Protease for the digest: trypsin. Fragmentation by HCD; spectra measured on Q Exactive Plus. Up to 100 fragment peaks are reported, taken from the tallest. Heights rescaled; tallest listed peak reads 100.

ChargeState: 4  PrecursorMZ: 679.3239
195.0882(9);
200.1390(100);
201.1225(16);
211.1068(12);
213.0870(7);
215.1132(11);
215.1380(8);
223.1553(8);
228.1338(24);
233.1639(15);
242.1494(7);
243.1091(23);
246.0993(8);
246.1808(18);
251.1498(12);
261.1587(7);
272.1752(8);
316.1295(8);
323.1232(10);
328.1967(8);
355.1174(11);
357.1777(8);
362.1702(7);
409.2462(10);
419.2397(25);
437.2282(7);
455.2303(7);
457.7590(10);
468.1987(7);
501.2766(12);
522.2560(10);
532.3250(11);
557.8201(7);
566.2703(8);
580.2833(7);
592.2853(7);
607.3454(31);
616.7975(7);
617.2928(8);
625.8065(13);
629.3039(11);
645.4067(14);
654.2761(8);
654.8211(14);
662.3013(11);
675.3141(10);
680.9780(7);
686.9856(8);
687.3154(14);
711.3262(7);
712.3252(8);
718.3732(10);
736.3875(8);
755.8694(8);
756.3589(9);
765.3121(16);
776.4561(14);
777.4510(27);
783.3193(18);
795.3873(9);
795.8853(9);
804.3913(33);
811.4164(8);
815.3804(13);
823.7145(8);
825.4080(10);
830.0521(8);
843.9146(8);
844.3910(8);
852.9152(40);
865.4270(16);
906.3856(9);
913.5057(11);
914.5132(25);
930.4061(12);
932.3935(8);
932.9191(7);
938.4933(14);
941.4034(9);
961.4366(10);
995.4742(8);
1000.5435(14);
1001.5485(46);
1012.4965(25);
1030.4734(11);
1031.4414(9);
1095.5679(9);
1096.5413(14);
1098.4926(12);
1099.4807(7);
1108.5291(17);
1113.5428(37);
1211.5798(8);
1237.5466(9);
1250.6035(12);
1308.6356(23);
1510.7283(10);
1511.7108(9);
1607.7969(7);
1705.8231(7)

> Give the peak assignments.
a2 200.1390, b2-NH3 211.1068, b2 228.1338, y2 246.1808, int(HGC(+57.02)) 355.1174, b3 357.1777, int(PTY) 362.1702, y3 409.2462, int(WLH) 437.2282, int(PPPY) 455.2303, int(EWLH) 566.2703, int(PPPYH) 592.2853, y5 607.3454, y10-H2O++ 616.7975, b15+++ 617.2928, y10++ 625.8065, y17+++ 686.9856, y17+++ isotope 687.3154, y6-H2O 718.3732, y6 736.3875, y12++ 755.8694, y13-H2O++ 795.3873, y13-NH3++ 795.8853, y13++ 804.3913, b20+++ 823.7145, y14-H2O++ 843.9146, y14-NH3++ 844.3910, y14++ 852.9152, y7 865.4270, y15++ 932.9191, y16++ 961.4366, y8-NH3 995.4742, y8 1012.4965, y9 1113.5428, y10 1250.6035, y12 1510.7283, y13 1607.7969

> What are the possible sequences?
NLEWLHGC(+57.02)PPPYHTFEEPTYVK [99%]

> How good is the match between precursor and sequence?
Error +1.1 ppm vs. calculated m/z 679.3232.

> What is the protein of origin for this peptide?
Cytochrome c oxidase subunit 1 (Mtco1, P00397), residues 491 to 512; the same sequence is also encoded elsewhere (other genes: 3).

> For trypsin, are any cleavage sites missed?
No missed cleavages.